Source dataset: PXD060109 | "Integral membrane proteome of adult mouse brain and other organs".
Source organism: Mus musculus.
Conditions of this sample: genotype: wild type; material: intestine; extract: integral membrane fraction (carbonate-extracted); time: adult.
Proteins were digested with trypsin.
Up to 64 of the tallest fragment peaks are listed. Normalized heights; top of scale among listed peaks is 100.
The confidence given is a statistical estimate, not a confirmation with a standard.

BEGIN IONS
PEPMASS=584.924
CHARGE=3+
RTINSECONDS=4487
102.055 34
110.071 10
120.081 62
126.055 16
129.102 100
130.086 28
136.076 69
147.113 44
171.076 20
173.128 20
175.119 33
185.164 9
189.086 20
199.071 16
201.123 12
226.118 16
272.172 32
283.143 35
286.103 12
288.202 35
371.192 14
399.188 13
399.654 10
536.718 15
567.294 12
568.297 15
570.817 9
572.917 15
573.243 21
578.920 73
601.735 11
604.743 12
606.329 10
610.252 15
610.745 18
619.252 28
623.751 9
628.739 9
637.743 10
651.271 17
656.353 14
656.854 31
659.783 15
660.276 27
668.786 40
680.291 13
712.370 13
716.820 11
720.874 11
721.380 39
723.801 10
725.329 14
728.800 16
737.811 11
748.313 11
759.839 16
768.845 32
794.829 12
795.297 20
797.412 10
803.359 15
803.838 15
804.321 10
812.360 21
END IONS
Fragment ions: 147.113 y1; 619.252 y11^2; 668.786 y12^2; 725.329 y13^2; 768.845 y14^2; 812.360 y15^2; 129.102 y1-H2O; 130.086 y1-NH3; 536.718 y10-H2O^2; 610.252 y11-H2O^2; 610.745 y11-NH3^2; 659.783 y12-H2O^2; 660.276 y12-NH3^2; 716.820 y13-NH3^2; 759.839 y14-H2O^2; 803.359 y15-H2O^2; 199.071 b2-H2O; 286.103 b3-H2O; 399.188 b4-H2O; 102.055 a1; 189.086 a2; 578.920 parent-H2O^3; 173.128 int SL-CO; 201.123 int SL; 120.081 immonium F
Peptide candidates:
- ESSLVFDSQSSSISNK + a calcium ion in place of two protons (+37.947 Da) (site open) (0.40)
- other (0.60)
Measured neutral mass: 1751.750 Da